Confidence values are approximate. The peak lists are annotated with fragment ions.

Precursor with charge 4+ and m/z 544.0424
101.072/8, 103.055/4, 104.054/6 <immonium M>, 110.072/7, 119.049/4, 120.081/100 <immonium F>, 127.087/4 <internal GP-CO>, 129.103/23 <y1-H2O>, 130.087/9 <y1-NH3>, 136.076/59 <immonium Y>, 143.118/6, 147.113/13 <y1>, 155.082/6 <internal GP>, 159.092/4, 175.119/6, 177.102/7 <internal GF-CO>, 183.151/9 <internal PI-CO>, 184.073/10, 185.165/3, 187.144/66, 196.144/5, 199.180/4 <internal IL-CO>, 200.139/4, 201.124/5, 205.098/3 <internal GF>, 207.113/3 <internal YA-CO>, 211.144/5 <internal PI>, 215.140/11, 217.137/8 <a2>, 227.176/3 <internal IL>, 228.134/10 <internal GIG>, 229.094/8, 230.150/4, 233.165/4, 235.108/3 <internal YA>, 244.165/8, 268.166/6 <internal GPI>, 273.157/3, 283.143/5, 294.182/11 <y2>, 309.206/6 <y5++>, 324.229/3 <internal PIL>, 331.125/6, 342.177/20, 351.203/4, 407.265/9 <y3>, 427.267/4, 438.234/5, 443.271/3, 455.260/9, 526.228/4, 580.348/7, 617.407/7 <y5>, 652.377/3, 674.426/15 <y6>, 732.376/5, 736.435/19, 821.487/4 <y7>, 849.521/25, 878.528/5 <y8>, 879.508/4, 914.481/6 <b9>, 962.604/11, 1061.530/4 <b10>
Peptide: MLKNEGIGAFYAGFGPILFK [0.90]
Mods: none; Calculated mass: 2172.1442 Da; Bond coverage: 9 of 19; From protein: Mitochondrial phosphate carrier protein (NCU05390, Q1K8S4); Location: 172-191; Observed mass: 2172.140 Da; Residues the ladder does not order: M1-A9, Y11-A12, P16-I17

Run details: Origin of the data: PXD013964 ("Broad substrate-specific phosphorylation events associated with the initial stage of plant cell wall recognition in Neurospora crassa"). Taxon: Neurospora crassa. The sample: strain: FGSC 2489; genotype: wild type; medium: Vogel's salts, pre-grown on 2% sucrose; treatment: D-galacturonic acid + L-rhamnose; dose: 1 mM each; time: 2 minute. Peptides were generated by digestion with trypsin. Instrument = Q Exactive.